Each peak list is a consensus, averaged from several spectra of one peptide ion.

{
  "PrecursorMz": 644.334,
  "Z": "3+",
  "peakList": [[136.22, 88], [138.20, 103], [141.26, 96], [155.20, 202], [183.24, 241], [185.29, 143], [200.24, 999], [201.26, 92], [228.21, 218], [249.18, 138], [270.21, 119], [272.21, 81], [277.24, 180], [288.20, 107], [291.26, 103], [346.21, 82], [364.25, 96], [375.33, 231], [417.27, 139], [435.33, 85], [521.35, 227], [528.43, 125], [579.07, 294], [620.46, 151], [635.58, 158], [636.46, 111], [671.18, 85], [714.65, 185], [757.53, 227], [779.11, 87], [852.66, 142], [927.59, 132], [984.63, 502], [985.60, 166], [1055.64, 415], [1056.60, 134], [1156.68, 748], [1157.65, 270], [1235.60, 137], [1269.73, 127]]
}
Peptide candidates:
* NLFESAITAGGLHVTEGSK	99%
Modified residues: none
Elemental formula: C84H135N23O29
Calculated mass: 1929.9796 Da
Bonds covered: 13 of 18
What each peak is: 200.24 [a2+], 228.21 [b2+], 291.26 [y3+], 375.33 [b3+], 521.35 [y5+], 528.43 [y11++], 579.07 [y12++ or b12-H2O++], 620.46 [y6+], 635.58 [y13++], 671.18 [y14++], 714.65 [y15++], 757.53 [y7+], 779.11 [y16++], 852.66 [y17++], 927.59 [y9+], 984.63 [y10+], 985.60 [y10+ isotope], 1055.64 [y11+], 1056.60 [y11+ isotope], 1156.68 [y12+], 1157.65 [y12+ isotope], 1269.73 [y13+]

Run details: Organism(s): Zea mays. Fragmented using HCD. Expect fragment mass errors of up to 0.5 m/z.